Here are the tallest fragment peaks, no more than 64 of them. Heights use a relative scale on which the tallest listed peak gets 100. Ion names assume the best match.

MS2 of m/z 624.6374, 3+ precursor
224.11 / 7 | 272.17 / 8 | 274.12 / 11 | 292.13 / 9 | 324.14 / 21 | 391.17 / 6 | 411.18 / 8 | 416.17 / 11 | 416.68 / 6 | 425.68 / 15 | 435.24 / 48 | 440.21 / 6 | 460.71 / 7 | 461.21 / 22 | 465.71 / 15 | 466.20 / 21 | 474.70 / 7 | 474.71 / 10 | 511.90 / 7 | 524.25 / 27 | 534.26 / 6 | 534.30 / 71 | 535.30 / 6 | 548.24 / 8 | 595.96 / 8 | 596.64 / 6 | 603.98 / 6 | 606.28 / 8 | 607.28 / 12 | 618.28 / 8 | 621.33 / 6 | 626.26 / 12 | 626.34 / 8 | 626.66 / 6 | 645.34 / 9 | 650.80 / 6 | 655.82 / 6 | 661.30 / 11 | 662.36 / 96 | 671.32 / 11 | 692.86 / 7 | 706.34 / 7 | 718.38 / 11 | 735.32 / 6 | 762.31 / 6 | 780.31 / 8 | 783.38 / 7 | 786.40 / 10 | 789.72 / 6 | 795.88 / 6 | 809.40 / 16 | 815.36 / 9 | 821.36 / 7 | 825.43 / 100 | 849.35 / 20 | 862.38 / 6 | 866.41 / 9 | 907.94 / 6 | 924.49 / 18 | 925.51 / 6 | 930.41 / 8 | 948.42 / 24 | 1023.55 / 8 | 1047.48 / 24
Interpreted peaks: 272.17 = y2, 274.12 = a2, 292.13 = int(YQ), 324.14 = int(WH), 416.17 = b6-H2O 2+, 435.24 = y3, 465.71 = b7-H2O 2+, 474.71 = b7 2+, 524.25 = b8 2+, 534.30 = y4, 548.24 = int(WHHS), 645.34 = y5-NH3, 661.30 = b10-NH3 2+, 662.36 = y5, 692.86 = y11 2+, 762.31 = b5, 825.43 = y6, 849.35 = b6, 924.49 = y7, 930.41 = b7-H2O, 948.42 = b7, 1047.48 = b8
Possible peptides:
1) DWWHHSVVYQVYPR: 99%
Modifications: none
Calculated mass: 1870.8903 Da
Precursor error: +0.0 ppm
Matched intensity: 61%
Precursor neutral mass: 1870.890 Da
Order taken from the database: D1-W3, P13-R14

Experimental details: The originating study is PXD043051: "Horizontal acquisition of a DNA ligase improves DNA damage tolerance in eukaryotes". The sample was obtained from Adineta vaga. Recorded for this sample: material: whole animal soluble protein extract. Cleaved with trypsin. Instrument | timsTOF Pro.